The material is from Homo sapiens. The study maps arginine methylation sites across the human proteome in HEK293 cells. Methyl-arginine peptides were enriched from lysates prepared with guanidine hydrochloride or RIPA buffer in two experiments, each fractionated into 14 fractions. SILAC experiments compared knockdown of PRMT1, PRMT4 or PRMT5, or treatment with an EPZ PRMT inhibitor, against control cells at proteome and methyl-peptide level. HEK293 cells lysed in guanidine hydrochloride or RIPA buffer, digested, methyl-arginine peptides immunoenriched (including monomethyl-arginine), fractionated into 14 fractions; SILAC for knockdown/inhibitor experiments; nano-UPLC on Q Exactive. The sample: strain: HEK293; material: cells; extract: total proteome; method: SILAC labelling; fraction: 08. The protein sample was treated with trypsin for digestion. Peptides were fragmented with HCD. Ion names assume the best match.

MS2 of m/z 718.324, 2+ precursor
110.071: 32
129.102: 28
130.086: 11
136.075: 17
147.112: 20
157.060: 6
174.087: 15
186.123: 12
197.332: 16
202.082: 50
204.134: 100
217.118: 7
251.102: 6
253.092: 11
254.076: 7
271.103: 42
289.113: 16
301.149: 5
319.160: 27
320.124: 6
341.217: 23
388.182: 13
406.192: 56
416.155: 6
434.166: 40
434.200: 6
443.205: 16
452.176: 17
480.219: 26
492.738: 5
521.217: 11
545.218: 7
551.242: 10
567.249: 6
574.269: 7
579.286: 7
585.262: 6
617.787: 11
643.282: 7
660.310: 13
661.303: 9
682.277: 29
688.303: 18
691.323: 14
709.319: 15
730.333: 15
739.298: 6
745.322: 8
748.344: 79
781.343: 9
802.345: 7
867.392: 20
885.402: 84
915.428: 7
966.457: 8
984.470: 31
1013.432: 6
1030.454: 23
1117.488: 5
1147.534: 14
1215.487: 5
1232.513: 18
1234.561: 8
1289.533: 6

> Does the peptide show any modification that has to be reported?
Yes: deamidation on N12.

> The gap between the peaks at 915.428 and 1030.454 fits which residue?
For a gap of 115.026, the match is aspartate (D), with residue mass 115.027.

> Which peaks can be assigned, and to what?
  110.071 imm(H)
  129.102 y(1)-H2O
  130.086 y(1)-NH3
  136.075 imm(Y)
  147.112 y(1)
  174.087 a(2)
  186.123 y(2)-H2O
  202.082 b(2)
  204.134 y(2)
  251.102 internal-SY
  271.103 b(3)-H2O
  289.113 b(3)
  301.149 y(3)-H2O
  319.160 y(3)
  388.182 y(4)-H2O
  406.192 y(4)
  434.166 b(4)-H2O
  434.200 y(9)-H2O²⁺
  443.205 y(9)²⁺
  452.176 b(4)
  492.738 y(10)²⁺
  521.217 y(5)
  551.242 b(5)
  574.269 y(11)²⁺
  617.787 y(12)²⁺
  660.310 a(6)
  661.303 y(13)²⁺
  688.303 b(6)
  691.323 y(7)
  709.319 precursor-H2O²⁺
  730.333 y(8)-H2O
  745.322 b(7)
  748.344 y(8)
  802.345 b(8)
  867.392 y(9)-H2O
  885.402 y(9)
  915.428 b(9)
  966.457 y(10)-H2O
  984.470 y(10)
  1013.432 b(10)-NH3
  1030.454 b(10)
  1117.488 b(11)
  1147.534 y(11)
  1215.487 b(12)-NH3
  1232.513 b(12)
  1234.561 y(12)
  1289.533 b(13)

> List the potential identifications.
NSSYVHGGLDSN[Deamidated]GK, almost certain, 99%

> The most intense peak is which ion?
The ion y(2) gives the peak at m/z 204.134; it corresponds to the last 2 residues (GK), charge 1+.

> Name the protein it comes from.
Ras GTPase-activating protein-binding protein 1 (G3BP1, Q13283), residues 37 to 50.

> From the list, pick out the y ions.
y1, y2, y3, y4, y5, y7, y8, y9, y10, y11, y12 and y13.